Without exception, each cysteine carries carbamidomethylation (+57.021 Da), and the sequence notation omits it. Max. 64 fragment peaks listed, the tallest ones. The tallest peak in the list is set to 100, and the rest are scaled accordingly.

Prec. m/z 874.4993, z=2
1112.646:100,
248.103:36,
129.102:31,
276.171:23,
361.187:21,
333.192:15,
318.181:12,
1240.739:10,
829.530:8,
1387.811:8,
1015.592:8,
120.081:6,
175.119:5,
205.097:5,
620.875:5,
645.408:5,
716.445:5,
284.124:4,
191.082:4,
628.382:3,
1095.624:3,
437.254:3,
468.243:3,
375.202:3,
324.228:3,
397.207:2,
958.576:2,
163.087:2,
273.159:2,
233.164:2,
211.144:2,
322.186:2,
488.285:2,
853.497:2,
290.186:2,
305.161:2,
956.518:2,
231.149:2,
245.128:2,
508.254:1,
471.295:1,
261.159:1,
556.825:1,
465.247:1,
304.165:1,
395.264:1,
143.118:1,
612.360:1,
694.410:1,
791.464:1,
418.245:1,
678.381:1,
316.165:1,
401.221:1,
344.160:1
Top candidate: (carb)-FGLFKPGEIAPLLFR
ID confidence: high, 99%
Competing matches: none found
Mods: carbamylation on the N-terminus; Formula: C86H130N20O19; Theoretical neutral mass: 1746.9821 Da; Precursor error: +1.1 ppm; Matched intensity: 83%; Cleavages seen: 12 of 14; Taxon: Homo sapiens; Neutral mass: 1746.984 Da
Annotation: {"y10": 1112.646, "b2": 248.103, "internal FK": 276.171, "b3": 361.187, "a3": 333.192, "internal GLF": 318.181, "y11": 1240.739, "y7": 829.530, "y12": 1387.811, "y9": 1015.592, "F immonium": 120.081, "y1": 175.119, "y11²⁺": 620.875, "y5": 645.408, "y6": 716.445, "internal PGE": 284.124, "b1": 191.082, "y5-NH3": 628.382, "y10-NH3": 1095.624, "internal PGEIA": 468.243, "internal PLL": 324.228, "internal PGEI": 397.207, "y8": 958.576, "a1": 163.087, "internal LF-CO": 233.164, "internal PL": 211.144, "y2": 322.186, "y2-NH3": 305.161, "b4": 508.254, "internal PLLF": 471.295, "internal LF": 261.159, "y10²⁺": 556.825, "internal IAPL": 395.264, "y11-NH3²⁺": 612.360, "y12²⁺": 694.410, "y3-NH3": 418.245}

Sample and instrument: The sample was obtained from Homo sapiens. The sample: clinical group: histologically normal; time: adult; material: monocytes; extract: basic reversed-phase peptide fractionation; method: basic reversed-phase fractionation, LTQ Orbitrap Elite; fraction: 07. enzyme=trypsin. Frag. method: HCD.